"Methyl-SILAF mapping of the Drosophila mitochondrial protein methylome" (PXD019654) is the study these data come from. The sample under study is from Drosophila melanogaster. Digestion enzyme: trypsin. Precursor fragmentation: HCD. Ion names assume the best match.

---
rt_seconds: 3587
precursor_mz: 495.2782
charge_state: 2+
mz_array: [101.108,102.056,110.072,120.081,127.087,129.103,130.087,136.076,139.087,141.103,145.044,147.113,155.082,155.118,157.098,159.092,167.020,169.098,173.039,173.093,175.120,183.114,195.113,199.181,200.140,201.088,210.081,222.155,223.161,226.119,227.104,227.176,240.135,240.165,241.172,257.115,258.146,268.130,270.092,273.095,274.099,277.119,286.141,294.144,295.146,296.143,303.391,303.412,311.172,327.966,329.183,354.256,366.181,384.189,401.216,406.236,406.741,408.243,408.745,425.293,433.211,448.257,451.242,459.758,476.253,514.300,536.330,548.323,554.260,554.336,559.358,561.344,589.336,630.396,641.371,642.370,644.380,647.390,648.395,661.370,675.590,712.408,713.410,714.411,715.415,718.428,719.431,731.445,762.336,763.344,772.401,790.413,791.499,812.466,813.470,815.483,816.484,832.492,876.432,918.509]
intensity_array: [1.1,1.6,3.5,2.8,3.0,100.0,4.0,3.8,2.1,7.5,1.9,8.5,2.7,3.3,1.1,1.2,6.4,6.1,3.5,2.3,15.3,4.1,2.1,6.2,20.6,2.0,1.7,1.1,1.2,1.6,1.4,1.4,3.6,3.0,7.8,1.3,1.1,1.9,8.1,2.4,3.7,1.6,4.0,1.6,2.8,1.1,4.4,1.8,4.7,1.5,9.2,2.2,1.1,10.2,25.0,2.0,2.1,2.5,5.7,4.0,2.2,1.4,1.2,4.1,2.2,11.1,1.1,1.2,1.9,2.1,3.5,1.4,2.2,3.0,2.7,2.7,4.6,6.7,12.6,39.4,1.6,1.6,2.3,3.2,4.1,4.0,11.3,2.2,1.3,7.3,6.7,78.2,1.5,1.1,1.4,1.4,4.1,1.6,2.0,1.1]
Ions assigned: y1 at 175.120, y3 at 401.216, y4 at 514.300, y5 at 661.370, y6 at 790.413, y7 at 918.509, y7^2+ at 459.758, b2 at 200.140, b3 at 329.183, b4 at 476.253, b5 at 589.336, y3-NH3 at 384.189, y6-H2O at 772.401, y7-NH3^2+ at 451.242, b2-NH3 at 183.114, b3-H2O at 311.172, a4 at 448.257, a5 at 561.344, int. PE at 227.104, int. KE-H2O at 240.135, int. KE at 258.146, int. EF at 277.119, K immonium at 101.108, E immonium at 102.056, F immonium at 120.081
Peptide candidates:
- AKEFIPER (confident)
Modifications: none | Molecular formula: C45H72N12O13 | Matched intensity: 43% | Bond coverage: 6 of 7 | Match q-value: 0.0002 | Protein: Probable cytochrome P450 12c1, mitochondrial (Cyp12c1, Q9VVR9) | Residues: 430-437 | Protein's organism: Drosophila melanogaster | Precursor neutral mass: 988.542 Da | Residues whose order the peaks leave open: P6-E7